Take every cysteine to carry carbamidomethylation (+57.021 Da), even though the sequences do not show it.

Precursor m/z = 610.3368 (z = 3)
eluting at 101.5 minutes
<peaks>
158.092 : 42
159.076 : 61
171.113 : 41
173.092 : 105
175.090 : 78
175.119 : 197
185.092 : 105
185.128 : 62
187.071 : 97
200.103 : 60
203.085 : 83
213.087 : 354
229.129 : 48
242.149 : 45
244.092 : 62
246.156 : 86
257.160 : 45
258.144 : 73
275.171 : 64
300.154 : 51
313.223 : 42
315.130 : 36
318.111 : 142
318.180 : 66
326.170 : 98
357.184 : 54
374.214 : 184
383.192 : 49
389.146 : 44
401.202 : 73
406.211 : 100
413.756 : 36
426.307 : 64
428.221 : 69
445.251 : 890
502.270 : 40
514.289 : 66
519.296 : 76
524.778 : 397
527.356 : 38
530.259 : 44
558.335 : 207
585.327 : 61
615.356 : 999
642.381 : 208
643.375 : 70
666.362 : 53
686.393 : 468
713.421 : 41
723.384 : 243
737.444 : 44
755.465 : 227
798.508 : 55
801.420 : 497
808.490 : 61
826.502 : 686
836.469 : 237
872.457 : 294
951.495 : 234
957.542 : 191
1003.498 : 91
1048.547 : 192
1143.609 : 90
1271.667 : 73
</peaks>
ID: KLALTDLAMADAGIAQAR (0.99)
Theoretical neutral mass: 1827.9877 Da
Precursor error: +0.5 ppm
Intensity explained: 71%
Backbone bonds with an ion: 15 of 17
Protein match: Multidrug resistance efflux pump, putative (SPO0645, Q5LVQ5)
Residues: 129-146
Species: Ruegeria pomeroyi
Order not fixed by the main ion series: K1-A3
Peak identities:
<peaks>
158.092 : 42 y1-NH3
159.076 : 61 internal AD-CO
171.113 : 41 internal GI
173.092 : 105 ?
175.090 : 78 internal AM-CO
175.119 : 197 y1
185.092 : 105 ?
185.128 : 62 internal LA
187.071 : 97 internal AD
200.103 : 60 internal AQ
203.085 : 83 internal AM
213.087 : 354 ?
229.129 : 48 y2-NH3
242.149 : 45 internal AGI
244.092 : 62 internal DAG
246.156 : 86 y2
257.160 : 45 ?
258.144 : 73 ?
275.171 : 64 ?
300.154 : 51 internal DLA
313.223 : 42 b3
315.130 : 36 internal ADAG
318.111 : 142 internal MAD
318.180 : 66 ?
326.170 : 98 ?
357.184 : 54 y3-NH3
374.214 : 184 y3
383.192 : 49 ?
389.146 : 44 internal AMAD
401.202 : 73 internal ALTD
406.211 : 100 ?
413.756 : 36 b8^2
426.307 : 64 b4
428.221 : 69 y4-NH3
445.251 : 890 y4
502.270 : 40 ?
514.289 : 66 ?
519.296 : 76 ?
524.778 : 397 ?
527.356 : 38 b5
530.259 : 44 ?
558.335 : 207 y5
585.327 : 61 ?
615.356 : 999 y6
642.381 : 208 b6
643.375 : 70 ?
666.362 : 53 ?
686.393 : 468 y7
713.421 : 41 ?
723.384 : 243 ?
737.444 : 44 ?
755.465 : 227 b7
798.508 : 55 a8
801.420 : 497 y8
808.490 : 61 b8-H2O
826.502 : 686 b8
836.469 : 237 ?
872.457 : 294 y9
951.495 : 234 ?
957.542 : 191 b9
1003.498 : 91 y10
1048.547 : 192 ?
1143.609 : 90 b11
1271.667 : 73 b13
</peaks>
Further peaks fit a co-eluting peptide: TAPDLGFLMQK (2+), giving 173.092: b2, 275.171: y2, 406.211: y3, 519.296: y4, 666.362: y5, 723.384: y6, 836.469: y7, 951.495: y8, 1048.547: y9

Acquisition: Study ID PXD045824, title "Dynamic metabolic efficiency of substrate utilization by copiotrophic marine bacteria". Species listed for the study: Alteromonas macleodii and Ruegeria pomeroyi DSS-3. Experimental condition: strain: DSS-3; material: cells; medium: acetate. Proteolysis: trypsin. MS used: Orbitrap Fusion.